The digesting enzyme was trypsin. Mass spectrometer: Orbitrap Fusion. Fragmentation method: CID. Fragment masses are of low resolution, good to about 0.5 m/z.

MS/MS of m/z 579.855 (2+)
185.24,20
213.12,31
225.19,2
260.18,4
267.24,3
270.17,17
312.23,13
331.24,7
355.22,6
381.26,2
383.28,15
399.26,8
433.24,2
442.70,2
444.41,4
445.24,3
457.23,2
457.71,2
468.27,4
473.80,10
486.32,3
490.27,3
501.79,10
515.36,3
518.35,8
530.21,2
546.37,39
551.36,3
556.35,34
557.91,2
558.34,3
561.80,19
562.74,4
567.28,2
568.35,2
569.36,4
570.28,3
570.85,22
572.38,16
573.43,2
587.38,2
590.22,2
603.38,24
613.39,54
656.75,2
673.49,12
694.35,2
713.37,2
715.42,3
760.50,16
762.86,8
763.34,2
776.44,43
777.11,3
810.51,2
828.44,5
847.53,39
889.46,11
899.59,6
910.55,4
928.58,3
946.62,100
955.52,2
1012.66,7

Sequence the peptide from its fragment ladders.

The neutral mass calculated from the precursor m/z 579.855 and charge 2+ is 1157.695 Da.

y ions read from the C-terminal end; the starting point is water plus a proton (19.018):
y2 260.18: +241.16 = a gap consistent with K/Q + L/I
y3 331.24: +71.06 = A
y4 444.41: +113.17 = L/I
y5 515.36: +70.95 = A
y6 572.38: +57.02 = G
y7 673.49: +101.11 = T
y8 760.50: +87.01 = S
y9 847.53: +87.03 = S
y10 946.62: +99.09 = V
Gap from the last y ion to MH+: 212.08 = a gap consistent with D + P, or L/I + V

b ladder, read from the N-terminal end, beginning with a proton (1.007):
b2 213.12: +212.11 = a gap consistent with D + P, or L/I + V
b3 312.23: +99.11 = V
b4 399.26: +87.03 = S
b5 486.32: +87.06 = S
b6 587.38: +101.06 = T
b? 715.42: +128.04 = a gap consistent with K/Q, or A + G
b? 828.44: +113.02 = L/I
b? 899.59: +71.15 = A
b? 1012.66: +113.07 = L/I
(MH+ - H2O) less the final b ion: 128.03 = K/Q

Together the steps give <gap 212.11>VSSTGALAL(K/Q), with each open stretch written as its mass. L = Leu or Ile.

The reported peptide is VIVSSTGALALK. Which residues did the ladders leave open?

VI weighs 212.152, for the gap of 212.11.
Its calculated mass is 1157.702 Da, and the precursor gives 1157.695.

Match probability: 99%
Matched peaks:
- 185.24: a(2)
- 213.12: b(2)
- 260.18: y(2)
- 312.23: b(3)
- 331.24: y(3)
- 381.26: b(4)-H2O
- 399.26: b(4)
- 444.41: y(4)
- 468.27: b(5)-H2O
- 473.80: y(10)²⁺
- 486.32: b(5)
- 515.36: y(5)
- 569.36: b(6)-H2O
- 570.85: precursor-H2O²⁺
- 572.38: y(6)
- 573.43: y(6) isotope
- 587.38: b(6)
- 673.49: y(7)
- 715.42: b(8)
- 760.50: y(8)
- 810.51: b(9)-H2O
- 828.44: b(9)
- 847.53: y(9)
- 899.59: b(10)
- 928.58: y(10)-H2O
- 946.62: y(10)
- 1012.66: b(11)